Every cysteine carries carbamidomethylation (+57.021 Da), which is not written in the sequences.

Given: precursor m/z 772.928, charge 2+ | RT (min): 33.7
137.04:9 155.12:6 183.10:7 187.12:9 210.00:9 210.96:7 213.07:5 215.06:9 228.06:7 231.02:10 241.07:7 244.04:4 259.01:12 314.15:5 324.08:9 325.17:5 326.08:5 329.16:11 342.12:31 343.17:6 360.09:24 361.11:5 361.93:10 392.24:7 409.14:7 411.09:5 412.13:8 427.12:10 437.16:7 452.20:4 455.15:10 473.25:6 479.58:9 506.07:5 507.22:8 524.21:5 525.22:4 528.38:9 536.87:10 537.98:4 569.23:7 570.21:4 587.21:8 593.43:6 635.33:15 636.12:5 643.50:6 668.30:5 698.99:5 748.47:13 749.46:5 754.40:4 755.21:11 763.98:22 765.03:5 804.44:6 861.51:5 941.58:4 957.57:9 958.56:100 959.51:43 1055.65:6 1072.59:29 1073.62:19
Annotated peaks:
155.12 y1+ +K[Label:13C(6)15N(2)]
392.24 y3+ +TK[Label:13C(6)15N(2)]
507.22 y4+ +D
635.33 y5+ +Q
748.47 y6+ +I
861.51 y7+ +I
958.56 y8+ +P
1072.59 y9+ +N
536.87 y9++
593.43 y10++ +L
259.01 b2+ +EE
360.09 b3+ +T
473.25 b4+ +L
587.21 b5+ +N
137.04 y1-H2O+
941.58 y8-NH3+
1055.65 y9-NH3+
241.07 b2-H2O+
342.12 b3-H2O+
455.15 b4-H2O+
569.23 b5-H2O+
231.02 a2+
763.98 prec-H2O++
361.11 b3+ 13C
749.46 y6+ 13C
959.51 y8+ 13C
1073.62 y9+ 13C
Sequences that fit:
* EETLNPIIQDTK[Label:13C(6)15N(2)]K[Label:13C(6)15N(2)], probability 99%
Modifications: a heavy SILAC label on K12 and a heavy SILAC label on K13; Elemental formula: C54[13C]12H113N13[15N]4O24; Theoretical neutral mass: 1543.8428 Da; Backbone bonds with an ion: 10 of 12; Protein's organism: Saccharomyces cerevisiae; Precursor neutral mass: 1543.841 Da; Residues the ladder does not order: T11-K12

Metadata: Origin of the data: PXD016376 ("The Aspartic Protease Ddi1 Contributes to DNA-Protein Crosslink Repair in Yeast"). Sample organism: Saccharomyces cerevisiae. The sample: material: chromatin fraction. enzyme=trypsin. The peptide ions were fragmented by HCD; the mass spectrometer was Orbitrap Fusion. Fragment tolerance: 0.5 m/z.